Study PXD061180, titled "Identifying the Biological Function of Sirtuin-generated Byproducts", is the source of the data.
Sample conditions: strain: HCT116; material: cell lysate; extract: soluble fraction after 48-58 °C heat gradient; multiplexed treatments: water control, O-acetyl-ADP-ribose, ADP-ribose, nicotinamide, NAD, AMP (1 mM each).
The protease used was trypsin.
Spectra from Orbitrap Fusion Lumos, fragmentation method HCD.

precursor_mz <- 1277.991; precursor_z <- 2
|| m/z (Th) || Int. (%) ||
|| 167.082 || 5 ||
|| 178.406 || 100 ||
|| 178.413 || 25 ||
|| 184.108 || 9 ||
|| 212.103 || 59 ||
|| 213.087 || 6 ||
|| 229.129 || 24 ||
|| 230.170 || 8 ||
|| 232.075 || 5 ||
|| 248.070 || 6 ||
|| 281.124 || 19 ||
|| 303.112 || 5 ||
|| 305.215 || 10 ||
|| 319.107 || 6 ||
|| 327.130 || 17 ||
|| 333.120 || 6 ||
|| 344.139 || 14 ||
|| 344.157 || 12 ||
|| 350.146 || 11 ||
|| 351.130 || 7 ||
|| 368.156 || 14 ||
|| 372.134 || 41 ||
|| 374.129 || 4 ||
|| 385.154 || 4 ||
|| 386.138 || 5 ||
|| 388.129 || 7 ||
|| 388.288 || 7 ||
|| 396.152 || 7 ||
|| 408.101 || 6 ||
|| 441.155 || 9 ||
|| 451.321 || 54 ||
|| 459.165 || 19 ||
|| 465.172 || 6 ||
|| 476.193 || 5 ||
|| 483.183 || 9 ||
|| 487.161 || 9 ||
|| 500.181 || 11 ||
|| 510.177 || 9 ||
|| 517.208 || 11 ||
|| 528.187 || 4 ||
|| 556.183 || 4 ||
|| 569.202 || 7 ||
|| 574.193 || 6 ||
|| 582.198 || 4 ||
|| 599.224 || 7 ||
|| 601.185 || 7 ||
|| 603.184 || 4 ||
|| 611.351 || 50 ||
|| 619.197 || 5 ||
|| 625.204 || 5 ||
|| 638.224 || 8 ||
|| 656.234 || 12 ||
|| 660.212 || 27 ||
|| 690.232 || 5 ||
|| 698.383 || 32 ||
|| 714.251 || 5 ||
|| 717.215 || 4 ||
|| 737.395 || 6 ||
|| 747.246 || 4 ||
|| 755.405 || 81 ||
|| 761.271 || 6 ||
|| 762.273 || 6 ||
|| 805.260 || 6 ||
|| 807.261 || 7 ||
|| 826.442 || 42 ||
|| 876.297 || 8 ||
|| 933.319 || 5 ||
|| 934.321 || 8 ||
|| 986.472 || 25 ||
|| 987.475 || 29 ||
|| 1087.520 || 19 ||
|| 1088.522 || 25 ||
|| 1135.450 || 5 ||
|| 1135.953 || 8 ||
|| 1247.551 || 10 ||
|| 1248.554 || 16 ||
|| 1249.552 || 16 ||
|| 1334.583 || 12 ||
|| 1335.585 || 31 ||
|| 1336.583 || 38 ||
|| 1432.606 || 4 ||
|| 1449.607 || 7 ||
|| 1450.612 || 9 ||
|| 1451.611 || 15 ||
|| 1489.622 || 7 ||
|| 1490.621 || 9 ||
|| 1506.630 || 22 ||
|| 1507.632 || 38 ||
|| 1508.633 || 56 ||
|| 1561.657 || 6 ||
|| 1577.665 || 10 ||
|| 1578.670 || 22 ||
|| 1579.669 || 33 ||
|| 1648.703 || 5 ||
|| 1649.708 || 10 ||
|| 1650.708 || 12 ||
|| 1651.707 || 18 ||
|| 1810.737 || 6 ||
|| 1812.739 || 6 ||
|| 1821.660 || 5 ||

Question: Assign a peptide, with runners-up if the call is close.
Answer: (ac)-MDPNC(cam)SC(cam)AAGDSC(cam)TC(cam)AGSC(cam)K(tmtpro)
Conf.: high, 99%
Other contenders: none close

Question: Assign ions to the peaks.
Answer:
451.32: y1
611.35: y2
698.38: y3
755.41: y4
826.44: y5
986.47: y6
1087.52: y7
1247.55: y8
1334.58: y9
1449.61: y10
1506.63: y11
1577.67: y12
1648.70: y13
386.14: b3
500.18: b4
660.21: b5
747.25: b6
737.40: y4-H2O
303.11: int(C(cam)AA)
319.11: int(SC(cam)A)
327.13: int(DPN)
333.12: int(TC(cam)A)
372.13: int(PNC(cam))
408.10: int(C(cam)SC(cam))
459.17: int(PNC(cam)S)
487.16: int(DPNC(cam))
619.20: int(PNC(cam)SC(cam))
690.23: int(PNC(cam)SC(cam)A)
305.22: cleaved tag
987.48: y6 isotope
1088.52: y7 isotope
1450.61: y10 isotope
1451.61: y10 2nd isotope
1507.63: y11 isotope
1508.63: y11 2nd isotope

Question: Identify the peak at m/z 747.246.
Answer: Ion: b6. m/z: 747.246. Corresponds to the first 6 residues (MDPNCS), charge 1+.

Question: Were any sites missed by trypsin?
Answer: No.

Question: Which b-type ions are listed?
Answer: b3, b4, b5 and b6.

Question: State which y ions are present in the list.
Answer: y1, y2, y3, y4, y5, y6, y7, y8, y9, y10, y11, y12 and y13.